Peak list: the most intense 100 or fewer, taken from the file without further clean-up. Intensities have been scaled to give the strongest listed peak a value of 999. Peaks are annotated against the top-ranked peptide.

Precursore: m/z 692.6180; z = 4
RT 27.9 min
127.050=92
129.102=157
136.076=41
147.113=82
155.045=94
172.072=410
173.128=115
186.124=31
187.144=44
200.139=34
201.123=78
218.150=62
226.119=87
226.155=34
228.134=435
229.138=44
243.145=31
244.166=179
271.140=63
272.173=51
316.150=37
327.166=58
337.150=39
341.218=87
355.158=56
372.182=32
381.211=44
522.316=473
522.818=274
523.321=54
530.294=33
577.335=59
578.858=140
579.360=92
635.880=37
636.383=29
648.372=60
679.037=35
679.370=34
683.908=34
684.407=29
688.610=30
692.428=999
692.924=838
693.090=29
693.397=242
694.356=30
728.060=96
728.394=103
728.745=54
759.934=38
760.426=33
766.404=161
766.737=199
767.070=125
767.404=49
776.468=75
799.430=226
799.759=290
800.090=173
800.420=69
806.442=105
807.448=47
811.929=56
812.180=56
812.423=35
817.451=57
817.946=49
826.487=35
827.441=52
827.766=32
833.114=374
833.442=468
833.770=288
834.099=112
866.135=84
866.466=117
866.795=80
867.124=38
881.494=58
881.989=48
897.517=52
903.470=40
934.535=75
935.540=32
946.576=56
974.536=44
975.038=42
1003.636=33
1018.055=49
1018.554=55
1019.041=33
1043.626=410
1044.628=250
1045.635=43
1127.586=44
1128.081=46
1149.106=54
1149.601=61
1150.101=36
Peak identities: 147.113: y1 +K; 244.166: y2 +P; 530.294: y5 +SAQ; 806.442: y7 +LY; 934.535: y8 +K; 759.934: y14^2+; 817.451: y15^2+ +D; 881.494: y16^2+ +K; 974.536: y17^2+ +W; 1018.055: y18^2+ +S; 679.037: y18^3+; 728.060: y19^3+ +F; 1149.106: y20^2+ +D; 766.404: y20^3+; 799.430: y21^3+ +V; 833.114: y22^3+ +T; 866.135: y23^3+ +V; 172.072: b2 +GN; 271.140: b3 +V; 129.102: y1-H2O; 226.155: y2-H2O; 155.045: b2-NH3; 355.158: b4-NH3; 243.145: a3; 173.128: VT-CO internal; 186.124: GK internal; 201.123: VT internal; 226.119: QP internal; 316.150: TVD internal; 136.076: immonium Y; 679.370: y18^3+ isotope; 728.394: y19^3+ isotope; 766.737: y20^3+ isotope; 767.070: y20^3+ 2nd isotope; 767.404: y20^3+ 3rd isotope; 799.759: y21^3+ isotope; 800.090: y21^3+ 2nd isotope; 800.420: y21^3+ 3rd isotope; 807.448: y7 isotope; 817.946: y15^2+ isotope; 833.442: y22^3+ isotope; 833.770: y22^3+ 2nd isotope; 834.099: y22^3+ 3rd isotope; 866.466: y23^3+ isotope; 866.795: y23^3+ 2nd isotope; 867.124: y23^3+ 3rd isotope; 881.989: y16^2+ isotope; 935.540: y8 isotope; 975.038: y17^2+ isotope; 1018.554: y18^2+ isotope; 1149.601: y20^2+ isotope; 1150.101: y20^2+ 2nd isotope
Candidate sequences:
  GNVTVDFSWKDGKVSNVKLYSAQPK, secure, 99%
Modified residues: none
Formula: C125H195N33O38
Precursor mass error: +3.2 ppm
Matched intensity: 48%
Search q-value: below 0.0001
Protein: Glycosyl hydrolase (Amuc_1120, B2UR61)
Taxon: Akkermansia muciniphila
Order not fixed by the main ion series: G1-N2, G12-V17, L19-Y20, S21-Q23
Further peaks fit a co-eluting peptide: LNLPGIKAPVYAK, 2+, precursor 692.42. Ions: 218.150: y2; 228.134: b2; 341.218: b3; 381.211: y3; 577.335: y5; 648.372: y6; 776.468: y7; 946.576: y9; 1003.636: b10; 1043.626: y10

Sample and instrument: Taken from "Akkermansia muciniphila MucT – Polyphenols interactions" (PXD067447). The sample was sourced from Akkermansia muciniphila ATCC BAA-835. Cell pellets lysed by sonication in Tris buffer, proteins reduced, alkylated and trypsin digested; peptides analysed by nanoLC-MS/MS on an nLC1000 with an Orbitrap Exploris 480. Sample conditions: strain: MucT (ATCC BAA-835); material: cells; medium: basal medium; treatment: vehicle control; time: 12 h. Enzymatic digestion was performed using trypsin. Spectra were acquired by HCD fragmentation; the instrument was Orbitrap Exploris 480.